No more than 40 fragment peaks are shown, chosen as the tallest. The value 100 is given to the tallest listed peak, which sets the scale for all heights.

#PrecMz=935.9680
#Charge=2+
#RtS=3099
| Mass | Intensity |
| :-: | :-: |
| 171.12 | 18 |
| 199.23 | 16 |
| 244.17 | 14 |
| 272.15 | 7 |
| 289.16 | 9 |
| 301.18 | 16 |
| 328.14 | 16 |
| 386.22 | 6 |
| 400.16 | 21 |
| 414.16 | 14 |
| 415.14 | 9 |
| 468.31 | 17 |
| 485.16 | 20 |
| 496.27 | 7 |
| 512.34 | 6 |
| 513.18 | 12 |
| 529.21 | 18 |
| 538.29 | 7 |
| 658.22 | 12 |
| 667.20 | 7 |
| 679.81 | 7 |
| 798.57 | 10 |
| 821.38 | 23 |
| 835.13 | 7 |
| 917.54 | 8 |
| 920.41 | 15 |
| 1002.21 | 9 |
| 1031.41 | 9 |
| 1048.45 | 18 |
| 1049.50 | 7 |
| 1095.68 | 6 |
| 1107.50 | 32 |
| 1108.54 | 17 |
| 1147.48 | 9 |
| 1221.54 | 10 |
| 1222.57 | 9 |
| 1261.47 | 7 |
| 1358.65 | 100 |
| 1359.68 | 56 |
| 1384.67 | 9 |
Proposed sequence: VGDQLPNVQVYEGGPGNK - 0.99
PTMs: none
Chemical formula: C81H127N23O28
Calculated monoisotopic mass: 1869.9221 Da
Mass error: -0.3 ppm
Matched intensity: 63%
Backbone bonds with an ion: 11 of 17
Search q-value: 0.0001
Precursor neutral mass: 1869.921 Da
Order taken from the database: V1-D3, P15-K18
Fragment assignments: 244.17 [a3 or y2-17], 272.15 [b3], 301.18 [y3-17], 400.16 [b4], 415.14 [y4], 485.16 [a5], 496.27 [b5-17], 512.34 [y6-17], 513.18 [b5], 529.21 [y6], 658.22 [y7], 679.81 [y13(2+)], 821.38 [y8], 920.41 [y9], 1031.41 [y10-17], 1048.45 [y10], 1049.50 [y10 iso1], 1147.48 [y11], 1261.47 [y12], 1358.65 [y13], 1359.68 [y13 iso1]

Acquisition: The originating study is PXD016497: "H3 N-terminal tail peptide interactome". The analysed material came from Xenopus laevis. The peptides result from digestion with trypsin. For these measurements the instrument was Orbitrap Fusion and fragmentation was done by HCD. Fragment masses are of low resolution, good to about 0.5 m/z.